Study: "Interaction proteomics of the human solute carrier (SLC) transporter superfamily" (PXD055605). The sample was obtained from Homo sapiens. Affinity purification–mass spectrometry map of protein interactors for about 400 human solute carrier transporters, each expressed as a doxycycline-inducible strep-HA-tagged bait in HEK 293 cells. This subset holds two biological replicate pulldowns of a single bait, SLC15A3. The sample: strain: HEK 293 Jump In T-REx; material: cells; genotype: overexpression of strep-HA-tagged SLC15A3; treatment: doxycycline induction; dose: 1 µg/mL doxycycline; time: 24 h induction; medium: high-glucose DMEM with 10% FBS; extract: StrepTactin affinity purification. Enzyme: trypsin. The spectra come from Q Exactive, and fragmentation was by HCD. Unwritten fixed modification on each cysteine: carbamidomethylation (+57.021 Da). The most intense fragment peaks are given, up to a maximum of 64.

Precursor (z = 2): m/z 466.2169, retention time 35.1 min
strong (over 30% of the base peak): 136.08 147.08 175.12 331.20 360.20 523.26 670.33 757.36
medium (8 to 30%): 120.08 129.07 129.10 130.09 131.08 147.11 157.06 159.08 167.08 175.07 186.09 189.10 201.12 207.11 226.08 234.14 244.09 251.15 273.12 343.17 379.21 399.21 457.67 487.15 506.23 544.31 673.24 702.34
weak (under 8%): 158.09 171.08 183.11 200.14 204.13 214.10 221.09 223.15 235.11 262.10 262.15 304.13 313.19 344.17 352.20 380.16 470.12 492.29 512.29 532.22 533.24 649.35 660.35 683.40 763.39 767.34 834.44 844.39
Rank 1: SSSFYGQR (confidence 99%)
Modifications: none | Chemical formula: C40H58N12O14 | Calculated monoisotopic mass: 930.4195 Da | Error: -0.3 ppm | Explained intensity: 54% | Cleavages seen: 6 of 7 | Protein match: Mannosyl-oligosaccharide glucosidase (MOGS, Q13724) | Protein positions: 734-741 | Protein's organism: Homo sapiens | Measured neutral mass: 930.419 Da | Specificity: one end was not made by the enzyme
Marked peaks: y4+ = 523.26, y6+ = 757.36, y3+ = 360.20, imm Y = 136.08, y5+ = 670.33, y1+ = 175.12, a2+ = 147.08, int(SF-CO) = 207.11, b2+ = 175.07, imm F = 120.08, b3-H2O+ = 244.09, b2-H2O+ = 157.06, y3-NH3+ = 343.17, y4-NH3+ = 506.23, int(GQ) = 186.09, y7+ = 844.39, y1-NH3+ = 158.09, int(SF) = 235.11, int(YG) = 221.09, b3+ = 262.10